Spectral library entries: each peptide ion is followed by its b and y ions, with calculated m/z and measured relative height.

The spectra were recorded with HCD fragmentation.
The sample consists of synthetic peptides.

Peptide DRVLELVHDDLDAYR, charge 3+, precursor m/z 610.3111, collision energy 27
(175.119 : 8) [y1]
(272.135 : 2) [b2]
(307.169 : 1) [b5++]
(338.182 : 1) [y2]
(363.711 : 3) [b6++]
(409.219 : 24) [y3]
(413.245 : 1) [b7++]
(481.775 : 27) [b8++]
(484.288 : 2) [b4]
(502.725 : 100) [y8++]
(524.246 : 9) [y4]
(539.288 : 23) [b9++]
(552.259 : 10) [y9++]
(596.801 : 30) [b10++]
(608.801 : 10) [y10++]
(613.330 : 25) [b5]
(637.330 : 16) [y5]
(653.344 : 7) [b11++]
(673.323 : 2) [y11++]
(710.857 : 24) [b12++]
(726.414 : 33) [b6]
(729.865 : 3) [y12++]
(746.376 : 10) [b13++]
(752.357 : 22) [y6]
(779.399 : 4) [y13++]
(825.483 : 63) [b7]
(827.907 : 2) [b14++]
(867.384 : 51) [y7]
(1004.443 : 23) [y8]
(1103.512 : 2) [y9]

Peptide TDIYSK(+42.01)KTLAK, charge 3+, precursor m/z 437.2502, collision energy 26
(147.113 : 15) [y1]
(217.082 : 33) [b2]
(218.150 : 8) [y2]
(280.692 : 1) [y5++]
(330.166 : 1) [b3]
(331.234 : 3) [y3]
(365.745 : 4) [y6++]
(409.261 : 30) [y7++]
(432.282 : 8) [y4]
(490.792 : 100) [y8++]
(547.334 : 86) [y9++]
(560.377 : 11) [y5]
(604.848 : 69) [y10++]
(730.482 : 9) [y6]
(817.514 : 39) [y7]
(980.578 : 17) [y8]

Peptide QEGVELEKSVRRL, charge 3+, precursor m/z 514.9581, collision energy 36
(132.102 : 2) [y1]
(258.108 : 14) [b2]
(288.203 : 5) [y2]
(315.130 : 3) [b3]
(315.706 : 2) [y5++]
(379.753 : 30) [y6++]
(444.275 : 33) [y7++]
(500.817 : 62) [y8++]
(630.405 : 3) [y5]
(643.383 : 100) [y11++]
(707.904 : 16) [y12++]
(758.500 : 2) [y6]
(887.542 : 3) [y7]

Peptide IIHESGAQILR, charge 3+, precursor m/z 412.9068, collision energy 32
(175.119 : 63) [y1]
(201.147 : 3) [y3++]
(227.175 : 5) [b2]
(288.203 : 70) [y2]
(290.658 : 1) [b5++]
(319.169 : 1) [b6++]
(354.687 : 2) [b7++]
(364.234 : 28) [b3]
(401.287 : 100) [y3]
(493.277 : 14) [b4]
(505.773 : 7) [y9++]
(529.346 : 45) [y4]
(580.309 : 6) [b5]
(600.383 : 3) [y5]
(637.330 : 27) [b6]
(657.404 : 4) [y6]
(708.367 : 19) [b7]
(744.436 : 6) [y7]
(836.426 : 5) [b8]
(873.479 : 8) [y8]

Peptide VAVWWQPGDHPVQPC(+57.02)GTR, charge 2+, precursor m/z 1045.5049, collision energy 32
(171.113 : 10) [b2]
(175.119 : 15) [y1]
(270.181 : 22) [b3]
(333.188 : 2) [y3]
(456.261 : 22) [b4]
(590.271 : 46) [y5]
(642.340 : 13) [b5]
(660.809 : 49) [y12++]
(718.330 : 13) [y6]
(770.398 : 11) [b6]
(817.398 : 3) [y7]
(817.878 : 15) [y14++]
(910.918 : 19) [y15++]
(914.451 : 61) [y8]
(960.452 : 13) [y16++]
(1051.510 : 52) [y9]
(1176.558 : 12) [b10]
(1223.559 : 7) [y11]
(1320.611 : 100) [y12]
(1372.680 : 4) [b12]
(1448.670 : 10) [y13]
(1500.738 : 8) [b13]

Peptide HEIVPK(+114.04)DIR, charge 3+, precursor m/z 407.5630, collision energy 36
(175.119 : 23) [y1]
(267.109 : 65) [b2]
(288.203 : 100) [y2]
(371.714 : 6) [y5++]
(380.193 : 62) [b3]
(403.230 : 27) [y3]
(479.261 : 31) [b4]
(645.368 : 10) [y4]
(742.421 : 12) [y5]

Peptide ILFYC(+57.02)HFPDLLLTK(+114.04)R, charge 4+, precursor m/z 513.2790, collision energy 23
(175.119 : 4) [y1]
(227.175 : 40) [b2]
(259.656 : 8) [y3++]
(316.198 : 23) [y4++]
(372.740 : 9) [y5++]
(374.244 : 3) [b3]
(417.257 : 13) [y2]
(429.282 : 3) [y6++]
(491.236 : 1) [b7++]
(505.270 : 2) [y11+++]
(518.305 : 71) [y3]
(535.322 : 7) [y8++]
(559.624 : 6) [y12+++]
(597.276 : 47) [b9++]
(608.647 : 100) [y13+++]
(631.389 : 71) [y4]
(646.342 : 36) [y14+++]
(653.818 : 50) [b10++]
(710.360 : 15) [b11++]
(744.473 : 8) [y5]
(757.401 : 5) [y11++]
(766.902 : 1) [b12++]
(838.932 : 4) [y12++]
(857.557 : 1) [y6]
(912.467 : 3) [y13++]
(1193.545 : 13) [b9]
(1306.629 : 8) [b10]

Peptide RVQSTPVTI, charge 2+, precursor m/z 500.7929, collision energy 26
(132.102 : 18) [y1]
(233.150 : 72) [y2]
(286.661 : 2) [b5++]
(335.188 : 11) [b6++]
(384.235 : 3) [b3]
(384.722 : 4) [b7++]
(429.271 : 11) [y4]
(435.246 : 29) [b8++]
(471.267 : 1) [b4]
(572.315 : 42) [b5]
(768.436 : 100) [b7]
(869.484 : 29) [b8]

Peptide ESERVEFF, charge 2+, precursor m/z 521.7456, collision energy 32
(166.086 : 100) [y1]
(217.082 : 6) [b2]
(313.155 : 25) [y2]
(502.226 : 9) [b4]
(601.294 : 12) [b5]
(697.367 : 7) [y5]
(730.337 : 97) [b6]
(826.409 : 23) [y6]
(877.405 : 43) [b7]
(913.441 : 7) [y7]